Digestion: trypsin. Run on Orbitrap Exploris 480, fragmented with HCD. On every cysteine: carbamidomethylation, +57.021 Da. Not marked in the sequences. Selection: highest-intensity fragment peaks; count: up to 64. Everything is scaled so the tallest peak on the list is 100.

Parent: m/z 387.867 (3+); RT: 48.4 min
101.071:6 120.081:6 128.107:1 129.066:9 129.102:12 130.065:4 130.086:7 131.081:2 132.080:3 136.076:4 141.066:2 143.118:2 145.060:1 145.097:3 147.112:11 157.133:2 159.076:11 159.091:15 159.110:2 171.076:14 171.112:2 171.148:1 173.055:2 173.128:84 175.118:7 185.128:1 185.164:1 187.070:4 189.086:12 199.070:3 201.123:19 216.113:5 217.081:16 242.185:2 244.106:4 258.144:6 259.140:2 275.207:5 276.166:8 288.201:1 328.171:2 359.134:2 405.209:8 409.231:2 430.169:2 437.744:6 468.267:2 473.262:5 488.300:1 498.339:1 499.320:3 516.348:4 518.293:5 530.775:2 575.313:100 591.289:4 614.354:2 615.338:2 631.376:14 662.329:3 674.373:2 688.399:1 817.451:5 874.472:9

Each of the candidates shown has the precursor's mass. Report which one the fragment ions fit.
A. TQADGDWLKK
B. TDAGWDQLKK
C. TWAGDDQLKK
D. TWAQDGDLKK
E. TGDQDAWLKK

Candidate B.

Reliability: secure, 99%
Matched peaks: 217.081 = b2 | 159.091 = imm W | 631.376 = y5 | 189.086 = a2 | 129.102 = y1-H2O | 147.112 = y1 | 874.472 = y7 | 130.086 = y1-NH3 | 437.744 = y7++ | 101.071 = imm Q | 817.451 = y6 | 275.207 = y2 | 473.262 = y8++ | 516.348 = y4 | 499.320 = y4-NH3 | 199.070 = b2-H2O | 430.169 = internal-WDQ | 530.775 = y9++ | 359.134 = internal-GWD | 409.231 = y6++ | 614.354 = y5-NH3 | 498.339 = y4-H2O